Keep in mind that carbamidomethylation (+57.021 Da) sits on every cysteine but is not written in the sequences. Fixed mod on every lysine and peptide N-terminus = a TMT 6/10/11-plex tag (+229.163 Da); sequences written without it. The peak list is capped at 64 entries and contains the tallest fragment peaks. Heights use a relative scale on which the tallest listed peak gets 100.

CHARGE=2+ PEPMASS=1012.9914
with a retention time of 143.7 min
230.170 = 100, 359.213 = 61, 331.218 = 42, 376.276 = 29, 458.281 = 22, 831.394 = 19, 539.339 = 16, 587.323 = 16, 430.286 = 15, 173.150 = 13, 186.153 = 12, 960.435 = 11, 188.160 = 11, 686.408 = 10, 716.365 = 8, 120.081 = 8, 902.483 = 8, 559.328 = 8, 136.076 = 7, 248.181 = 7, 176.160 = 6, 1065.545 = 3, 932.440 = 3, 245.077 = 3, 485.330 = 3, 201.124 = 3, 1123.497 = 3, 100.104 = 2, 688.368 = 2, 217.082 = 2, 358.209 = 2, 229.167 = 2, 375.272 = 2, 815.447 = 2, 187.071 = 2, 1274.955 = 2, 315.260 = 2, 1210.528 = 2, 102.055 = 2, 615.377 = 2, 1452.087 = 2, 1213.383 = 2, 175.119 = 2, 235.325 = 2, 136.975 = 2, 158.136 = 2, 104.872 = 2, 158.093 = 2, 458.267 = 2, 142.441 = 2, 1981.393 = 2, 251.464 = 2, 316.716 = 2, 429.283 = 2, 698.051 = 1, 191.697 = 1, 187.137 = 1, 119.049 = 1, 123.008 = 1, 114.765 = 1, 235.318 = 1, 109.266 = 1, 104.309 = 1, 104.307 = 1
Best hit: EVEEDEYSEFYK
Probability correct: 99%
Modifications: only the fixed ones | Formula: C86[13C]8H135N15[15N]2O32 | Monoisotopic mass: 2023.9668 Da | Precursor mass error: +0.7 ppm | Backbone bonds with an ion: 11 of 11 | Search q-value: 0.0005 | Neutral mass: 2023.968 Da
Ions assigned: y1 = 376.28 | y2 = 539.34 | y3 = 686.41 | y4 = 815.45 | y5 = 902.48 | y6 = 1065.55 | b1 = 359.21 | b2 = 458.28 | b3 = 587.32 | b4 = 716.37 | b5 = 831.39 | b6 = 960.44 | b7 = 1123.50 | b8 = 1210.53 | a1 = 331.22 | a2 = 430.29 | a3 = 559.33 | a4 = 688.37 | a6 = 932.44 | internal SE = 217.08 | internal ED = 245.08 | immonium E = 102.06 | immonium F = 120.08 | immonium Y = 136.08 | whole tag = 230.17

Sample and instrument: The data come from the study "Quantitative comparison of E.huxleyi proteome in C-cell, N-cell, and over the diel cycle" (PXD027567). The sample originates from Emiliania huxleyi. Proteins were proteolysed with trypsin. Spectra were recorded on Q Exactive HF using HCD fragmentation.